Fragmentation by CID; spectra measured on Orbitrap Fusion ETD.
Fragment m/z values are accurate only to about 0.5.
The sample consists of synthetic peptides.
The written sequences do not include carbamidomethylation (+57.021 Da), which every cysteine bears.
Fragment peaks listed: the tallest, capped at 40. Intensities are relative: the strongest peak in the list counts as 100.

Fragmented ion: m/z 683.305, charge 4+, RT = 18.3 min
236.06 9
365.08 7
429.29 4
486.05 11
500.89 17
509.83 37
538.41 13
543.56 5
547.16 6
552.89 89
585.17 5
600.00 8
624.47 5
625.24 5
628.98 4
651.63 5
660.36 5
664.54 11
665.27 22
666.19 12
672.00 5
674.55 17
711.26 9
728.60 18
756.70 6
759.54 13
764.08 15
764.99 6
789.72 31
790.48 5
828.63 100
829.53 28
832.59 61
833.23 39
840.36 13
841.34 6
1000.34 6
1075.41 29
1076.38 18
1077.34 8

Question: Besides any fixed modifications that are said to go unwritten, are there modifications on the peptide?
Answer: None to report.

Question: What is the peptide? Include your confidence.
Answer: RHLATHAEPGQEQAEPPQECVECG
ID confidence: 0.99
Other possibilities: none in contention

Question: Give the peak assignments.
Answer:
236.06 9 y2
365.08 7 y3
429.29 4 ?
486.05 11 b13+++
500.89 17 ?
509.83 37 b14+++
538.41 13 ?
543.56 5 ?
547.16 6 ?
552.89 89 b15+++
585.17 5 b16+++
600.00 8 b11++
624.47 5 ?
625.24 5 ?
628.98 4 ?
651.63 5 ?
660.36 5 ?
664.54 11 b12++
665.27 22 ?
666.19 12 ?
672.00 5 ?
674.55 17 ?
711.26 9 ?
728.60 18 b13++
756.70 6 ?
759.54 13 ?
764.08 15 b14++
764.99 6 ?
789.72 31 b21+++
790.48 5 ?
828.63 100 b15++
829.53 28 ?
832.59 61 b22+++
833.23 39 ?
840.36 13 ?
841.34 6 ?
1000.34 6 ?
1075.41 29 y9
1076.38 18 ?
1077.34 8 ?

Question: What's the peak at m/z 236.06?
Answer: Ion y2 is the peak at m/z 236.06: the last 2 residues (CG), charge 1+.

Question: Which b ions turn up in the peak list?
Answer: b11, b12, b13, b14, b15, b16, b21 and b22.

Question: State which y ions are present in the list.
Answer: y2, y3 and y9.